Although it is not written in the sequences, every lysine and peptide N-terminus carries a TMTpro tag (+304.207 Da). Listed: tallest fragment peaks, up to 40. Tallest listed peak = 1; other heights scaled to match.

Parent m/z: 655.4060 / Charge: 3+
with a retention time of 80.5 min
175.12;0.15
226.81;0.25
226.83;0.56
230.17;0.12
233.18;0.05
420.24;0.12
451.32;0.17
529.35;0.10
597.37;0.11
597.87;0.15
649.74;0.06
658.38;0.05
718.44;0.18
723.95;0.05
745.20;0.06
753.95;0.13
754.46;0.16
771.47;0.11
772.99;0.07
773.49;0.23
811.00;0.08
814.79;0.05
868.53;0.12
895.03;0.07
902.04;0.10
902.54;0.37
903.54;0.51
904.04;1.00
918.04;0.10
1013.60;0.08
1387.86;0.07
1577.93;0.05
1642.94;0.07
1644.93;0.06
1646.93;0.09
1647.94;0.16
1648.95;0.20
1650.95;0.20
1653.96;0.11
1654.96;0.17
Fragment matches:
- y1, 175.12
- b1, 420.24
- y5, 529.35
- b5^2, 597.37
- b5^2+i, 597.87
- precursor-NH3^3, 649.74
- y6, 658.38
- b7^2, 718.44
- b8^2, 753.95
- b8^2+i, 754.46
- y7, 771.47
- y11^2, 772.99
- y9, 1013.60
Ranking:
- DVKIEIEAIAVR 80%
- DVKLEIEAIAVR 15%
Mass alone cannot separate the I and L versions.
Precursor neutral mass: 1963.196 Da

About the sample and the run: Protease for the digest: trypsin. These spectra were measured on Orbitrap Fusion Lumos.